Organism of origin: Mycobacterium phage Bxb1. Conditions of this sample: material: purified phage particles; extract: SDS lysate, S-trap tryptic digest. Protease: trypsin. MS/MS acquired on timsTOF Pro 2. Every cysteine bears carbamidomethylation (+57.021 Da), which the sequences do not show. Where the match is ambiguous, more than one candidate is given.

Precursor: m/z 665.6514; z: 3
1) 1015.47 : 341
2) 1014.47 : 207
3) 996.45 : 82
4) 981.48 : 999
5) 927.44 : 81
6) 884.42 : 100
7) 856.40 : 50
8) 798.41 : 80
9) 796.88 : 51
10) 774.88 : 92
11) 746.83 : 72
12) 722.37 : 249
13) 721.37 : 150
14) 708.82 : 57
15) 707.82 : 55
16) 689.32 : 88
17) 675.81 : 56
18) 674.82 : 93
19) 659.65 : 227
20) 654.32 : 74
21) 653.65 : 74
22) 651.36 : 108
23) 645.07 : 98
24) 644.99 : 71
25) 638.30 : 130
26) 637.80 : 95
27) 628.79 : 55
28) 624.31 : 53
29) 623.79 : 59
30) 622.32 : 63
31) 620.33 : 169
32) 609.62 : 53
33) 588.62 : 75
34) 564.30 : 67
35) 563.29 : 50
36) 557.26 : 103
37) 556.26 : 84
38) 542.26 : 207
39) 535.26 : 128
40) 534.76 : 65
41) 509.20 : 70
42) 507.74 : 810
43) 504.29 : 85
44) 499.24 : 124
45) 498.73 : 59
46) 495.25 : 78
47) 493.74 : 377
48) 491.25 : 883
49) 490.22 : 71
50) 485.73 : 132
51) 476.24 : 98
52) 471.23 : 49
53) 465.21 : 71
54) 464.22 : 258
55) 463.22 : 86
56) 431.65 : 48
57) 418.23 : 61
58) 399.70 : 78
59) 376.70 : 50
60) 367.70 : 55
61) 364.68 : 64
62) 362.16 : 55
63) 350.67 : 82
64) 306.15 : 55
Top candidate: APHVVFM[+15.9949]ESPYTGIESSK
Probability: 90%
Calculated monoisotopic mass: 1993.9455 Da | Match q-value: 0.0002 | Source protein: Minor tail protein (25, Q9B096) | Position in protein: 350-367 | Species: Mycobacterium phage | Precursor neutral mass: 1993.932 Da | Order not fixed by the main ion series: A1-P2, H3-V5, G13-K18
Peak annotations:
620.33	y_6
721.37	y_7
981.48	y_9
491.25	y_9 2+
534.76	y_10 2+
609.62	y_16 3+
504.29	b_5
651.36	b_6
399.70	b_7 2+
927.44	b_8
464.22	b_8 2+
1014.47	b_9
507.74	b_9 2+
556.26	b_10 2+
637.80	b_11 2+
996.45	b_9-H2O
498.73	b_9-H2O 2+
628.79	b_11-H2O 2+
707.82	b_13-H2O 2+
659.65	prec-H2O 3+
638.30	b_11 2+ iso1